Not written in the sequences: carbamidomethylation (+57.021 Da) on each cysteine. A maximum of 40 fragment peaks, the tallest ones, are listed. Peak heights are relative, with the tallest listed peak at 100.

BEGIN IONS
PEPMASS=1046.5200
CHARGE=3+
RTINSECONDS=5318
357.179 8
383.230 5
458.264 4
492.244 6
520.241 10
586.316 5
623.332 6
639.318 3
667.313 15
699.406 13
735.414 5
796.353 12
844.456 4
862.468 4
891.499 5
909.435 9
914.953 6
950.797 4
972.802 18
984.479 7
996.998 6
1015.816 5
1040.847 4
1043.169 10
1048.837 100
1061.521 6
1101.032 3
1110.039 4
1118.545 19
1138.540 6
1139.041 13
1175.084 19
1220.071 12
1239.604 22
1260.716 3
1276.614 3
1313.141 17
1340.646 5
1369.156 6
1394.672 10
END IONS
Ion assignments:
ion	m/z
y6	735.414
y8 +GV	891.499
y16²⁺	914.953
y19²⁺ +QFD	1110.039
y20²⁺ +G	1138.540
y21²⁺ +Y	1220.071
y22²⁺ +L	1276.614
y23²⁺ +Q	1340.646
y24²⁺ +G	1369.156
y25³⁺ +I	950.797
y26³⁺ +T	984.479
b5	458.264
b6 +Q	586.316
b7 +L	699.406
b8 +Y	862.468
y19-H2O²⁺	1101.032
b4-H2O	383.230
b8-H2O	844.456
prec-NH3³⁺	1040.847
y20²⁺ iso1	1139.041
Hits:
1. SVTIGQLYGQFDPVSHEWSDGVLAVNYR - 90%
Molecular formula: C142H209N37O44; Theoretical neutral mass: 3136.5254 Da; Error: +4.1 ppm; Bond coverage: 11 of 27; Stretches of unproven order: S1-V2, Q10-D12, P13-D20, G21-V22, L23-R28

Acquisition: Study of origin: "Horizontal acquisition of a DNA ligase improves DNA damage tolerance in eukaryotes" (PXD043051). Source species: Adineta vaga. Sample conditions: material: whole animal soluble protein extract. Protease: trypsin. Data acquired on timsTOF Pro.